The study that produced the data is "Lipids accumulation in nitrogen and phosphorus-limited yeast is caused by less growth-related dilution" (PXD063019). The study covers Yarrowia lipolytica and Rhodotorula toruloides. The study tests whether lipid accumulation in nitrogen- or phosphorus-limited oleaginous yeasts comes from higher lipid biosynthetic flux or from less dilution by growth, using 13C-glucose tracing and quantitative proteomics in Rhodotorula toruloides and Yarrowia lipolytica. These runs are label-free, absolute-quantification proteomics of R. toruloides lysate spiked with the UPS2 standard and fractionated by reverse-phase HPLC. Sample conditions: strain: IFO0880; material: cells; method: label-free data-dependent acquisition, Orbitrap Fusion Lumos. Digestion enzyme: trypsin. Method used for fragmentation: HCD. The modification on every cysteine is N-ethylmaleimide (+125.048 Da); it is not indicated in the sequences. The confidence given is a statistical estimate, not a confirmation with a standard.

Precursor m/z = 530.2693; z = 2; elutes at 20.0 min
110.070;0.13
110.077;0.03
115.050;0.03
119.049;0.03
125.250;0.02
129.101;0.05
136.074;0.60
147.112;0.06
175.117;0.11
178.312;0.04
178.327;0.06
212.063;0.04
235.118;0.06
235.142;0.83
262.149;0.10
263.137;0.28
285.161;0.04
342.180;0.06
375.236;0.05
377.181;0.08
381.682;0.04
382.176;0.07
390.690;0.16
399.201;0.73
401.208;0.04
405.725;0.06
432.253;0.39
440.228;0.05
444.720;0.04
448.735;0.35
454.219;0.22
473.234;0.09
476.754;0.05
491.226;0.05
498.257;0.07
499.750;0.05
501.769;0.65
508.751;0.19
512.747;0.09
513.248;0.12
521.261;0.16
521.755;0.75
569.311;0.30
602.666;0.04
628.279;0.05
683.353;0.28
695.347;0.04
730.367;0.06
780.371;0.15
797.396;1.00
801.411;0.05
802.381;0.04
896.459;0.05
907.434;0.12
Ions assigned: y1 +R 175.117, y2 +S 262.149, y3 +L 375.236, y4 +G 432.253, y5 +H 569.311, y5²⁺ 285.161, y6 +N 683.353, y6²⁺ 342.180, y7 +N 797.396, y7²⁺ 399.201, y8 +V 896.459, y8²⁺ 448.735, b2 +YV 263.137, b3 +N 377.181, b4 +N 491.226, b5 +H 628.279, b7-H2O 780.371, b7-H2O²⁺ 390.690, a2 235.142, prec-H2O²⁺ 521.261, prec-NH3²⁺ 521.755, imm H 110.070, imm Y 136.074
Candidate sequences:
- YVNNHGLSR | 0.99
Mods: none
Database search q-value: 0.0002